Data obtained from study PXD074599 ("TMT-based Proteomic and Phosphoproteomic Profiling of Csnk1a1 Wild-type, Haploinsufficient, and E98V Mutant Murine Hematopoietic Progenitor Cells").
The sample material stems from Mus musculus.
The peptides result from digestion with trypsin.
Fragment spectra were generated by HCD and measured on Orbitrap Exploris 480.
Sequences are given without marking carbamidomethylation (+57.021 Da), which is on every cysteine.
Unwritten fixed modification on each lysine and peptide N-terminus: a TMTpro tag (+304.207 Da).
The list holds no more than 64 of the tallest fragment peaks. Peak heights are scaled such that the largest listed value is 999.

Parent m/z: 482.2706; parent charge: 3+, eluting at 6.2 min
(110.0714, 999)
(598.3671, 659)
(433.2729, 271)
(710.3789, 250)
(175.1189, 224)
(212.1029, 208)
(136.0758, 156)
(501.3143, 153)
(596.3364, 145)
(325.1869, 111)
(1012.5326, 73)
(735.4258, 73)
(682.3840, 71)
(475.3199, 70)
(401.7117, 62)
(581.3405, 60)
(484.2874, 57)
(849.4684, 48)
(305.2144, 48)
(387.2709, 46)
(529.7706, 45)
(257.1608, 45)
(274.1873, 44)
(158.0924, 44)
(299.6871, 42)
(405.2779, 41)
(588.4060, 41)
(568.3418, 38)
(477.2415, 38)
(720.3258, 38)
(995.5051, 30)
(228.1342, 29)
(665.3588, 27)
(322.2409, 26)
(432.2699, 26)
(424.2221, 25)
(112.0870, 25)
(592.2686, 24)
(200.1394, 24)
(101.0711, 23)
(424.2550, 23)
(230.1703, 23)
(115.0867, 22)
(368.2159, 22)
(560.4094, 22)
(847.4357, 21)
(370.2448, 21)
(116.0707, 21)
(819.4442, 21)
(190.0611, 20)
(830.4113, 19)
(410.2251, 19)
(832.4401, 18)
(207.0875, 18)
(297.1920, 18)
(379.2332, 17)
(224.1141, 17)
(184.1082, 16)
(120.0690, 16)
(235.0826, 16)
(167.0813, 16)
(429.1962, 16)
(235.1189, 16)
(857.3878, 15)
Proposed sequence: QYNHPNIVR
Certainty: 99%
Mods: only the fixed ones
Formula: C58[13C]7H102N18[15N]2O17
Calculated monoisotopic mass: 1443.7907 Da
Mass error: -0.5 ppm
Taxon: Mus musculus
Measured neutral mass: 1443.790 Da
Residues whose order the peaks leave open: none
Assigned peaks:
(110.0714, 999) <immonium H>
(598.3671, 659) <y5>
(433.2729, 271) <b1>
(710.3789, 250) <b3>
(175.1189, 224) <y1>
(212.1029, 208) <internal PN>
(136.0758, 156) <immonium Y>
(501.3143, 153) <y4>
(596.3364, 145) <b2>
(325.1869, 111) <internal PNI>
(1012.5326, 73) <y8>
(735.4258, 73) <y6>
(682.3840, 71) <a3>
(475.3199, 70) <?>
(401.7117, 62) <?>
(581.3405, 60) <y5-17>
(484.2874, 57) <y4-17>
(849.4684, 48) <y7>
(305.2144, 48) <tag ion>
(387.2709, 46) <y3>
(529.7706, 45) <b6(2+)>
(257.1608, 45) <y2-17>
(274.1873, 44) <y2>
(158.0924, 44) <y1-17>
(299.6871, 42) <y5(2+)>
(405.2779, 41) <a1>
(588.4060, 41) <?>
(568.3418, 38) <a2>
(477.2415, 38) <?>
(720.3258, 38) <?>
(995.5051, 30) <y8-17>
(228.1342, 29) <internal NI>
(665.3588, 27) <?>
(322.2409, 26) <?>
(432.2699, 26) <?>
(424.2221, 25) <b4(2+)>
(112.0870, 25) <immonium R-17>
(592.2686, 24) <?>
(200.1394, 24) <internal NI-28>
(101.0711, 23) <immonium Q>
(424.2550, 23) <internal PNIV>
(230.1703, 23) <?>
(115.0867, 22) <?>
(368.2159, 22) <y6(2+)>
(560.4094, 22) <?>
(847.4357, 21) <b4>
(370.2448, 21) <y3-17>
(116.0707, 21) <?>
(819.4442, 21) <a4>
(190.0611, 20) <?>
(830.4113, 19) <b4-17>
(410.2251, 19) <?>
(832.4401, 18) <y7-17>
(207.0875, 18) <?>
(297.1920, 18) <?>
(379.2332, 17) <?>
(224.1141, 17) <?>
(184.1082, 16) <internal PN-28>
(120.0690, 16) <?>
(235.0826, 16) <?>
(167.0813, 16) <?>
(429.1962, 16) <?>
(235.1189, 16) <internal HP>
(857.3878, 15) <?>